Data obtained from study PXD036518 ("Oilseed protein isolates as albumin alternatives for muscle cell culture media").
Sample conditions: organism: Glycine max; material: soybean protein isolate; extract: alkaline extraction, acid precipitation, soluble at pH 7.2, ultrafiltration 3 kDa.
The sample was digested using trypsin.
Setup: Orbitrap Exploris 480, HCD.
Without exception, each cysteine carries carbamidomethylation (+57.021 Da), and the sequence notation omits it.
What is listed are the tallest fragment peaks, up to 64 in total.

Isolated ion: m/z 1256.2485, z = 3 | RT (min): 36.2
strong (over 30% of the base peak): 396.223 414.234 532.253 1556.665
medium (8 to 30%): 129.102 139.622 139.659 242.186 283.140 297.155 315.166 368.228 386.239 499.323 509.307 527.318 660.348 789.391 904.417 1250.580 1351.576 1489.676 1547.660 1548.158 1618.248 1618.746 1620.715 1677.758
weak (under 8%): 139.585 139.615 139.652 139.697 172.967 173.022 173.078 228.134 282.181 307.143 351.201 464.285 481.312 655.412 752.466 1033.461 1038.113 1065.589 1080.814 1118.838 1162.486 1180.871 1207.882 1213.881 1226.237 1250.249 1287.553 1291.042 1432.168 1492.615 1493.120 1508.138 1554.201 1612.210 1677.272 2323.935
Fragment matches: [(307.143, "y2 +CK"), (532.253, "y4 +PQ"), (660.348, "y5 +K"), (789.391, "y6 +E"), (904.417, "y7 +D"), (1033.461, "y8 +E"), (1351.576, "y21 2+"), (1508.138, "y24 2+ +PTD"), (1556.665, "y25 2+ +P"), (1620.715, "y26 2+ +K"), (228.134, "b3 +GGL"), (315.166, "b4 +S"), (414.234, "b5 +V"), (527.318, "b6 +I"), (655.412, "b7 +K"), (752.466, "b8 +P"), (1065.589, "b11 +PTD"), (1432.168, "b25 2+"), (1489.676, "b26 2+ +D"), (1554.201, "b27 2+ +E"), (1618.248, "b28 2+ +K"), (129.102, "y1-H2O"), (1547.660, "y25-H2O 2+"), (1548.158, "y25-NH3 2+"), (1612.210, "y26-NH3 2+"), (297.155, "b4-H2O"), (396.223, "b5-H2O"), (509.307, "b6-H2O"), (386.239, "a5"), (499.323, "a6"), (1250.249, "precursor-H2O 3+"), (1250.580, "precursor-NH3 3+"), (242.186, "int IK"), (1618.746, "b28 2+ iso1")]
Candidate: GGLSVIKPPTDEQQQRPQEEEEEEEDEKPQCK [fairly confident]
Modified residues: only the fixed ones
Formula: C155H248N44O63S
Precursor error: -1.0 ppm
Intensity explained: 77%
Bonds covered: 13 of 31
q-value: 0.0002
Protein match: Glycinin G1 (GY1, P04776)
Residues: 260-291
Order not fixed by the main ion series: G1-L3, P9-D11, E12-E24, P29-Q30, C31-K32